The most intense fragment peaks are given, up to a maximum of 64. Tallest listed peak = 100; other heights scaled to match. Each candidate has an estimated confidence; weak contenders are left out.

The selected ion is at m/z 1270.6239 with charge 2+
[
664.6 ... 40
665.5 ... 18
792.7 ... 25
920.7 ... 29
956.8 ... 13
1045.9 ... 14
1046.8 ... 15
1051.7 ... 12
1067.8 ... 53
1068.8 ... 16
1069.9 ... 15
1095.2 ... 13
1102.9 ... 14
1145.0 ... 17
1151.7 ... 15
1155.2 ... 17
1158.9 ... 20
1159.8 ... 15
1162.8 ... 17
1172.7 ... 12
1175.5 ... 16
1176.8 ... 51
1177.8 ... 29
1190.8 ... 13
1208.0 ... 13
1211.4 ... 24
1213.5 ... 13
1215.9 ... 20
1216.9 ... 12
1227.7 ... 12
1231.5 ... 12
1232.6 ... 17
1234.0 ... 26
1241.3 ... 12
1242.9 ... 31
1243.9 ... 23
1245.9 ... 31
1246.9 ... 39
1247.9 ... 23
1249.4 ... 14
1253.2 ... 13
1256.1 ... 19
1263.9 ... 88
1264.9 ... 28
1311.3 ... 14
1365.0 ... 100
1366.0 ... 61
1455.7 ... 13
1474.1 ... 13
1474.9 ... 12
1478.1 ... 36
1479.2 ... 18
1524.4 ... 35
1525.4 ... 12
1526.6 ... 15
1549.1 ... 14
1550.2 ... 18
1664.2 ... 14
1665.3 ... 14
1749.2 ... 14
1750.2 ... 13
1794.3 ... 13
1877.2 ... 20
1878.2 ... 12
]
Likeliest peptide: NATNFSLEDALTPVFQQPSFASR 0.99
Elemental formula: C113H170N30O37
Calculated monoisotopic mass: 2539.2343 Da
Error: -0.4 ppm
Backbone bonds with an ion: 9 of 22
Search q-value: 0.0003
Source protein: Proteasome activator subunit 4 (SELMODRAFT_236562, D8TAL0)
Protein positions: 1107-1129
Observed mass: 2539.233 Da
Order not shown by the fragments: N1-E8, P13-V14, P18-R23
Peak identities: 664.6 -> y6 | 665.5 -> y6 iso1 | 792.7 -> y7 | 920.7 -> y8 | 1046.8 -> b10-17 | 1067.8 -> y9 | 1068.8 -> y9 iso1 | 1176.8 -> b11 | 1177.8 -> b11 iso1 | 1246.9 -> y11-17 | 1247.9 -> y11-17 iso1 | 1263.9 -> y11 | 1264.9 -> y11 iso1 | 1365.0 -> y12 | 1366.0 -> y12 iso1 | 1474.1 -> b14 | 1474.9 -> b14 iso1 | 1478.1 -> y13 | 1479.2 -> y13 iso1 | 1549.1 -> y14 | 1664.2 -> y15 | 1665.3 -> y15 iso1 | 1749.2 -> b16 | 1750.2 -> b16 iso1 | 1877.2 -> b17 | 1878.2 -> b17 iso1

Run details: Sample from Selaginella moellendorffii. Conditions of this sample: run type: fraction series; material: green tissue; extract: native protein extract, size exclusion chromatography; fraction: SEC fraction 04. Protease: trypsin. The mass spectrometer was Orbitrap Fusion Lumos. MS2 resolution: low (0.5 m/z tolerance).